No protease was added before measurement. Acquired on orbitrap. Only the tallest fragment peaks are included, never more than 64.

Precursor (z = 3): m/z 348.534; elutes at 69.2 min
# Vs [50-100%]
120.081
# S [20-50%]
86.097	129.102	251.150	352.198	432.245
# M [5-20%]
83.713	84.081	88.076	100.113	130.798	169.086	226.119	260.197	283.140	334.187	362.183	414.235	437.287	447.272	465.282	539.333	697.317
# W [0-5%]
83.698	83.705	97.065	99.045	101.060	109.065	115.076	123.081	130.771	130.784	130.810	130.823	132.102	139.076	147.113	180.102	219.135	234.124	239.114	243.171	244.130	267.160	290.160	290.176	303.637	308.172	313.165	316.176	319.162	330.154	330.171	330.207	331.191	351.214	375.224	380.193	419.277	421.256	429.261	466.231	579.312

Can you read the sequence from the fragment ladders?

The neutral mass calculated from the precursor m/z 348.534 and charge 3+ is 1042.580 Da.

y ladder as read from the C-terminus, with water plus a proton (19.018) as the base:
y1 132.102: +113.084 = L/I
y2 260.197: +128.095 = K
y3 375.224: +115.027 = D
y4 432.245: +57.021 = G
y5 579.312: +147.067 = F
Step from the last y ion to MH+: 464.28 = an open gap

Stepping through the b ions from the N-terminus, beginning from a proton (1.007):
b2 251.150: +250.143 = a gap that fits H + L/I (order open)
b3 352.198: +101.048 = T
b4 465.282: +113.084 = L/I

These singly charged ions give only part of the sequence: [250.143 Da]TLFGDKL. Mass does not tell L from I, so L stands for either.

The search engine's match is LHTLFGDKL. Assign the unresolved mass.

- LH: calculated 250.143, observed 250.143
The whole peptide comes to 1042.581 Da, against 1042.580 measured.

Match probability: 0.99
Fragment annotation: {"84.081": "imm(K-NH3)", "86.097": "imm(L/I)", "120.081": "imm(F)", "132.102": "y1", "239.114": "int. HT", "243.171": "y2-NH3", "244.130": "int. DK", "251.150": "b2", "260.197": "y2", "290.160": "y5²⁺", "334.187": "b3-H2O", "352.198": "b3", "375.224": "y3", "414.235": "y4-H2O", "432.245": "y4", "437.287": "a4", "447.272": "b4-H2O", "465.282": "b4", "579.312": "y5"}